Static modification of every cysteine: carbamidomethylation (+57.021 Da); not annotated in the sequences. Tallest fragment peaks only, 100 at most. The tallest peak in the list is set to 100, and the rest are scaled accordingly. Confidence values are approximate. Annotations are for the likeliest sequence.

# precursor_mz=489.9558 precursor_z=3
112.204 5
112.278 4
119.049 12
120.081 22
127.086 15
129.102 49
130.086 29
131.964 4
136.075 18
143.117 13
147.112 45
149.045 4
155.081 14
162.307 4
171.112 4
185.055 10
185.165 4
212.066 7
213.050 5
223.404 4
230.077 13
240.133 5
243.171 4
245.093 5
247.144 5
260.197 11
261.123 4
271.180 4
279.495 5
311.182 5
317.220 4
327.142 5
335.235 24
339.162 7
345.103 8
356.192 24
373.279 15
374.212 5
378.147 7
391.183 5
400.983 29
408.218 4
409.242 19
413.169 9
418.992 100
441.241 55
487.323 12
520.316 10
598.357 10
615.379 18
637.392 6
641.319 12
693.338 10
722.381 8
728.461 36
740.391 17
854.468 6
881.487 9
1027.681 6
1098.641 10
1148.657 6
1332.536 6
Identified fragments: 147.112 [y1], 260.197 [y2], 373.279 [y3], 487.323 [y4], 615.379 [y5], 728.461 [y6], 1098.641 [y10], 155.081 [b2], 641.319 [b7], 740.391 [b8], 129.102 [y1-H2O], 130.086 [y1-NH3], 243.171 [y2-NH3], 598.357 [y5-NH3], 722.381 [b8-H2O], 127.086 [a2], 356.192 [int. IQN]
Proposed sequence: GPSKPSSVIQNIIK (very high, 99%)
Modifications: none | Monoisotopic mass: 1466.8457 Da | Share of listed intensity explained: 39% | Bonds covered: 9 of 13 | From protein: SprC (sprC, A1E5U3) | Protein's organism: Flavobacterium johnsoniae | Measured neutral mass: 1466.846 Da | Cleavage: one end was not made by the enzyme | Residues the ladder does not order: G1-P2, S3-K4, P5-S7

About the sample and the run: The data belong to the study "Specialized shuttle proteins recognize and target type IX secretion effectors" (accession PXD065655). The specimen is from Flavobacterium johnsoniae. Recorded for this sample: strain: CJ1827 (streptomycin-resistant derivative of ATCC 17061); material: cell lysate; medium: Casitone Yeast Extract (CYE); extract: anti-GFP co-immunoprecipitation after DSSO cross-linking. Protease for the digest: trypsin. Measured on Q Exactive Plus. Where isotope peaks gave a fragment's charge, it was converted to its singly charged m/z.